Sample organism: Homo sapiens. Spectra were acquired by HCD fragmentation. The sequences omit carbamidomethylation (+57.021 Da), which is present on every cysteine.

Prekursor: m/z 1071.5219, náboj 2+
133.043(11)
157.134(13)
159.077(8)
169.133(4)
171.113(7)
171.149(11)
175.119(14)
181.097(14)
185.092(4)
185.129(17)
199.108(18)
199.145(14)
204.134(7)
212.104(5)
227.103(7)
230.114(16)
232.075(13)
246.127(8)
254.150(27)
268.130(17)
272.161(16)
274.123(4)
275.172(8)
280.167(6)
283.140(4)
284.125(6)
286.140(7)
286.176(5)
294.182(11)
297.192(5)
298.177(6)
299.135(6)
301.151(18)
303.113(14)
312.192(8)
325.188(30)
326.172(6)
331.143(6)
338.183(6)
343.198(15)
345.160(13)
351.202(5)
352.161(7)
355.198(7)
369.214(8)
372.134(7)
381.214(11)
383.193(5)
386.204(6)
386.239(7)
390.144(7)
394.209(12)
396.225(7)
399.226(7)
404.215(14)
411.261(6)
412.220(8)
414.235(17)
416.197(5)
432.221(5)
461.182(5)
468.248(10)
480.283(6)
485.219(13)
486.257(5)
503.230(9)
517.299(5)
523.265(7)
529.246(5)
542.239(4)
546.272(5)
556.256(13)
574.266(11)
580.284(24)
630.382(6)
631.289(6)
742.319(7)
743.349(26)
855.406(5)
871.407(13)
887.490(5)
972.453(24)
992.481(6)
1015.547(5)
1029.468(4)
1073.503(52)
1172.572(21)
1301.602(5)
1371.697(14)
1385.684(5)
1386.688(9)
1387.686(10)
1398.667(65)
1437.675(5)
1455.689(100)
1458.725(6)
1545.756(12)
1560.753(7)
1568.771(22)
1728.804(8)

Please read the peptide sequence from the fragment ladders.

Precursor m/z = 1071.5219, charge = 2+, neutral mass = 2141.029 Da.

y ladder (C-terminus first), start = water + proton (19.018):
y1 175.119: +156.101 = R
y2 338.183: +163.064 = Y
y4 523.265: +185.082 = perhaps A + N, or G + Q (order unknown)
y5 580.284: +57.019 = G
y6 743.349: +163.065 = Y
y7 871.407: +128.058 = Q
y8 972.453: +101.046 = T
y9 1073.503: +101.050 = T
y10 1172.572: +99.069 = V
y11 1301.602: +129.030 = E
y12 1398.667: +97.065 = P
y13 1455.689: +57.022 = G
y14 1568.771: +113.082 = L/I
y15 1728.804: +160.033 = C(+57.02)
Taking the last y ion from MH+ leaves 413.23 = an unassigned stretch

We read the b series from the N-terminus, starting from a proton (1.007):
b2 185.129: +184.122 = perhaps A + L/I (order unknown)
b3 272.161: +87.032 = S
b4 343.198: +71.037 = A
b5 414.235: +71.037 = A
b6 574.266: +160.031 = C(+57.02)

Reading, N- to C-terminus: [gap 184.122]SAACLGPEVTTQYG[gap 185.082]YR (unresolved stretches are given as masses). L stands for leucine or isoleucine, which have the same mass.

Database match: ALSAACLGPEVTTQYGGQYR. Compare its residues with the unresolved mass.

184.122: AL, 184.121 by calculation
185.082: GQ, 185.080 by calculation
The whole peptide comes to 2141.021 Da, against 2141.029 measured.

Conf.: confident, 99%
Annotation: {"133.043": "imm(C(cam))", "157.134": "a2", "159.077": "SA internal", "171.113": "LG internal", "175.119": "y1", "185.129": "b2", "199.108": "PE-CO internal", "212.104": "TQ-H2O internal", "227.103": "PE internal", "230.114": "TQ internal", "232.075": "AC internal", "246.127": "CL-CO internal", "254.150": "b3-H2O", "272.161": "b3", "274.123": "CL internal", "284.125": "GPE internal", "303.113": "AAC internal", "325.188": "b4-H2O", "326.172": "PEV internal", "331.143": "CLG internal", "338.183": "y2", "343.198": "b4", "345.160": "ACL internal", "383.193": "GPEV internal", "386.239": "a5", "390.144": "SAAC internal", "396.225": "b5-H2O", "414.235": "b5", "416.197": "AACL internal", "523.265": "y4", "546.272": "a6", "556.256": "b6-H2O", "574.266": "b6", "580.284": "y5", "743.349": "y6", "871.407": "y7", "972.453": "y8", "1073.503": "y9", "1172.572": "y10", "1301.602": "y11", "1398.667": "y12", "1437.675": "y13-H2O", "1455.689": "y13", "1568.771": "y14", "1728.804": "y15"}